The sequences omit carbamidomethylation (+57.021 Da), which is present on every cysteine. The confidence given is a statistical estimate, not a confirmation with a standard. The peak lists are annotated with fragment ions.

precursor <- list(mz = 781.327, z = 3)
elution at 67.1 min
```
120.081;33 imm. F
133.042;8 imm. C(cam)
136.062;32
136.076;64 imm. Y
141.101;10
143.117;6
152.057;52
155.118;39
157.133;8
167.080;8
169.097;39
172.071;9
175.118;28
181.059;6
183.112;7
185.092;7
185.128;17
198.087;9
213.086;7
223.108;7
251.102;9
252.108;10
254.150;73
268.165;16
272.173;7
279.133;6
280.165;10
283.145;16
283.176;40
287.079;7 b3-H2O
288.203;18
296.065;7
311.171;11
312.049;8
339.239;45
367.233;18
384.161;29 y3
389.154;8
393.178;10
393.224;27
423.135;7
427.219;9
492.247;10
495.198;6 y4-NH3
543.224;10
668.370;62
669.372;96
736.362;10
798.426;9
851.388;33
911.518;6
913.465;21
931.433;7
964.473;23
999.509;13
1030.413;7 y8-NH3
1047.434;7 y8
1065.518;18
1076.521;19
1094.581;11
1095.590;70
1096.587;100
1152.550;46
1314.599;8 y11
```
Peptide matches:
- GCSYFYSYPAVCDFLQHNN	40%
Measured neutral mass: 2340.959 Da

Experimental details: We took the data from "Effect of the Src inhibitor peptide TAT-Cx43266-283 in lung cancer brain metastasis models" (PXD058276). The sample is from Mus musculus. Recorded for this sample: extract: phosphopeptides (titanium dioxide enrichment). Peptides were produced with trypsin as the protease. What were the spectra measured on? Q Exactive.